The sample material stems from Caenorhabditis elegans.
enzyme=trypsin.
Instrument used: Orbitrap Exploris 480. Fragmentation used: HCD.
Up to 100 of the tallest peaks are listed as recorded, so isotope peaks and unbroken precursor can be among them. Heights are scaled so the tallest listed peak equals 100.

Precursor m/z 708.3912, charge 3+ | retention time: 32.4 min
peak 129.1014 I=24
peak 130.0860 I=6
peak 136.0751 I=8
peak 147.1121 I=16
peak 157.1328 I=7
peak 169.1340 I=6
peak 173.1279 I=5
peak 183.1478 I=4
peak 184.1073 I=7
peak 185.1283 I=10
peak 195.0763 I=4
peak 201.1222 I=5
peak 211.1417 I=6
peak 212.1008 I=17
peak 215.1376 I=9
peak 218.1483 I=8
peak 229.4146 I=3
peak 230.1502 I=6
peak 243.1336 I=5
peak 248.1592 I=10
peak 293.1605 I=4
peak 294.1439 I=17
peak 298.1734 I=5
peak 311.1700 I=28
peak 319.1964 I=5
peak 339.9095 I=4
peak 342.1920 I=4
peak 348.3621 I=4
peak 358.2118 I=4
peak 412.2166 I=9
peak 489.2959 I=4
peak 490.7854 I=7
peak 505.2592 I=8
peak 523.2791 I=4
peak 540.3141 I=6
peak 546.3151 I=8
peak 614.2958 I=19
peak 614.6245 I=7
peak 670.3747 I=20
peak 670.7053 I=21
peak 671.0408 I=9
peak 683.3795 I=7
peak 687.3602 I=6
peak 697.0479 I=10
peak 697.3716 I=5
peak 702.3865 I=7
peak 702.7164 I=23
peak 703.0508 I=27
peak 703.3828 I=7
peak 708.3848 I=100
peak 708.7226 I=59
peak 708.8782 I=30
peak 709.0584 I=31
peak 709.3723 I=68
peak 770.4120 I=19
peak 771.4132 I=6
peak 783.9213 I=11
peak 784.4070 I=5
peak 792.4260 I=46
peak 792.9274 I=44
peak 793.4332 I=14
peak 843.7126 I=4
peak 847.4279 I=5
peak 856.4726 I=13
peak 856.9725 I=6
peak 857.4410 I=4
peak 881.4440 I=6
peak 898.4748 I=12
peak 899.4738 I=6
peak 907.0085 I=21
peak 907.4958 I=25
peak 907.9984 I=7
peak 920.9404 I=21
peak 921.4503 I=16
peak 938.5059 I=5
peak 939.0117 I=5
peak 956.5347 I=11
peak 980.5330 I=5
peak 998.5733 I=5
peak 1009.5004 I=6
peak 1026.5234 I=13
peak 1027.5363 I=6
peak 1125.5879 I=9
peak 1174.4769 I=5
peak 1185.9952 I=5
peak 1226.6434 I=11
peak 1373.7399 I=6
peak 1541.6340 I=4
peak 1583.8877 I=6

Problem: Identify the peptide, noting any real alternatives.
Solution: {"NPVTKPLFTVQQSHGGLATK": "99%"}

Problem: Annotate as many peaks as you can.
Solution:
mz,ion
147.11,y1
248.16,y2
319.20,y3
489.30,y5
546.32,y6
683.38,y7
342.19,y7^2+
770.41,y8
898.47,y9
1026.52,y10
1125.59,y11
1226.64,y12
687.36,y13^2+
792.43,y15^2+
856.47,y16^2+
907.01,y17^2+
956.53,y18^2+
670.37,y19^3+
212.10,b2
311.17,b3
412.22,b4
540.31,b5
998.57,b9
938.51,b18^2+
129.10,y1-H2O
130.09,y1-NH3
230.15,y2-H2O
881.44,y9-NH3
1009.50,y10-NH3
505.26,y10-NH3^2+
783.92,y15-NH3^2+
195.08,b2-NH3
293.16,b3-H2O
294.14,b3-NH3
523.28,b5-NH3
490.79,b9-H2O^2+
980.53,b19-NH3^2+
184.11,a2
702.39,parent-H2O^3+
702.72,parent-NH3^3+
708.38,parent^3+
157.13,internal LA-CO
173.13,internal VT-CO
183.15,internal PL-CO
185.13,internal LA
201.12,internal VT
211.14,internal PL
298.17,internal PVT
358.21,internal PLF
670.71,y19^3+ M+1
671.04,y19^3+ M+2
703.05,parent-NH3^3+ M+1
703.38,parent-NH3^3+ M+2
708.72,parent^3+ M+1
709.06,parent^3+ M+2
771.41,y8 M+1
792.93,y15^2+ M+1
793.43,y15^2+ M+2
856.97,y16^2+ M+1
899.47,y9 M+1
939.01,b18^2+ M+1